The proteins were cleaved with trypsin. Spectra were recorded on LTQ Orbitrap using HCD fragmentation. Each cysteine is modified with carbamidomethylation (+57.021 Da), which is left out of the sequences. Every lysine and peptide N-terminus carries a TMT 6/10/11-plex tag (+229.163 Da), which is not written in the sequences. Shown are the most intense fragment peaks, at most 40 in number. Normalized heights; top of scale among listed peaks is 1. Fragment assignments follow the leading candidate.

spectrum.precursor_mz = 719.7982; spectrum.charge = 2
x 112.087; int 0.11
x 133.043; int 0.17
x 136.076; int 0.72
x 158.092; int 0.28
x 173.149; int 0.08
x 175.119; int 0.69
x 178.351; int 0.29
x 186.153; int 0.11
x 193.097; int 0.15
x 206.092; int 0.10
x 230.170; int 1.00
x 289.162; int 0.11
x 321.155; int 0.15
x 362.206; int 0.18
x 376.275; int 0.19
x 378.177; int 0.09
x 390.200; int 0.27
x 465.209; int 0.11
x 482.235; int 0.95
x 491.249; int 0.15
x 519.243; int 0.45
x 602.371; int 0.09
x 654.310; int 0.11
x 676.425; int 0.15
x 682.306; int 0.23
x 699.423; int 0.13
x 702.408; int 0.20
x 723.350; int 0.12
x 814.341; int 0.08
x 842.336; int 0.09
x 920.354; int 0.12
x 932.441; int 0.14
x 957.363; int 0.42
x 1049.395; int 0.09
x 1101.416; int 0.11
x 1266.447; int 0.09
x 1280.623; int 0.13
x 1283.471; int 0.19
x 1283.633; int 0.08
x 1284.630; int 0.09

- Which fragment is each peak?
    175.119 y1
  482.235 y4
  920.354 y7
  1049.395 y8
  390.200 b1
  519.243 b2
  682.306 b3
  842.336 b4
  957.363 b5
  1101.416 b7
  158.092 y1-NH3
  321.155 y2-NH3
  378.177 y3-NH3
  465.209 y4-NH3
  362.206 a1
  491.249 a2
  654.310 a3
  814.341 a4
  112.087 immonium R-NH3
  133.043 immonium C(cam)
  136.076 immonium Y
  230.170 intact tag

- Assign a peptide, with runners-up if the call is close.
  CEYCDSGYR 0.99

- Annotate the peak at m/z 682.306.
  That's b3 at m/z 682.306, in other words the first 3 residues (CEY), charge 1+.

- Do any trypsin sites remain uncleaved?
  No, none.